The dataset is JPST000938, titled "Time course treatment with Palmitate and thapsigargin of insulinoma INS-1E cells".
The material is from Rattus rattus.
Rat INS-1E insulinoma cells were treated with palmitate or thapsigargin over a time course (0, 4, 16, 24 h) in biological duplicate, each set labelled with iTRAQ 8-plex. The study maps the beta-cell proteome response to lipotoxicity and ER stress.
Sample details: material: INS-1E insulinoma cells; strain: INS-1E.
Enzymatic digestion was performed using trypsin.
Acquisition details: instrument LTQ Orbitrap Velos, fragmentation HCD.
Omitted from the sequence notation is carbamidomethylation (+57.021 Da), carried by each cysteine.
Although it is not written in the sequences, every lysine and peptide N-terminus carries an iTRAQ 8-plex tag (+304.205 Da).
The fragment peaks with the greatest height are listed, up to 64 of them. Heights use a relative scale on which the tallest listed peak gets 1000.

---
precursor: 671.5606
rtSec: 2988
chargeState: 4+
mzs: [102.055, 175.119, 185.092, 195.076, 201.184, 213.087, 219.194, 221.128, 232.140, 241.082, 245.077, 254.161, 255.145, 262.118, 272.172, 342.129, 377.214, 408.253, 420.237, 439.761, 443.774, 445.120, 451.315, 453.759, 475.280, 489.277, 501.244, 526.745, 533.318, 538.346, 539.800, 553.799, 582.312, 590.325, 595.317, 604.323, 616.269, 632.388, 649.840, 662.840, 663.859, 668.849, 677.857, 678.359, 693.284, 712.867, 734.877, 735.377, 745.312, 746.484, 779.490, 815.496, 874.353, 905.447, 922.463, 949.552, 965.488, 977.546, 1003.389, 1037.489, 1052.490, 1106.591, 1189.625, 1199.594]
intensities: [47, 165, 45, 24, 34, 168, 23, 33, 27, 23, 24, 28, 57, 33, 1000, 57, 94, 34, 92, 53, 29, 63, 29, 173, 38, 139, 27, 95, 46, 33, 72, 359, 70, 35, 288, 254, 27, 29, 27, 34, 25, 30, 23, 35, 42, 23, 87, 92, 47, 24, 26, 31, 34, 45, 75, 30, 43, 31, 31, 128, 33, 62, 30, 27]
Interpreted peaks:
102.055  immonium E
175.119  y1
185.092  int PD-CO
213.087  int PD
245.077  int DE
254.161  y2-H2O
255.145  y2-NH3
262.118  int FN
272.172  y2
342.129  int PDE
453.759  b5²⁺
489.277  b6²⁺
501.244  y4
553.799  b7²⁺
595.317  b8-H2O²⁺
604.323  b8²⁺
616.269  y5
668.849  b9-H2O²⁺
677.857  b9²⁺
678.359  b9²⁺ M+1
734.877  b10²⁺
735.377  b10²⁺ M+1
745.312  y6
746.484  b4
874.353  y7
905.447  b13²⁺
949.552  a6
977.546  b6
1003.389  y8
1106.591  b7
1189.625  b8-H2O
Best hit: RVSVCAETFNPDEEEDNDPR (confidence 0.99)
PTMs: only the fixed ones
Precursor error: -0.1 ppm
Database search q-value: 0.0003
Observed mass: 2682.213 Da
Order not shown by the fragments: R1-V4, P11-D12, N17-D18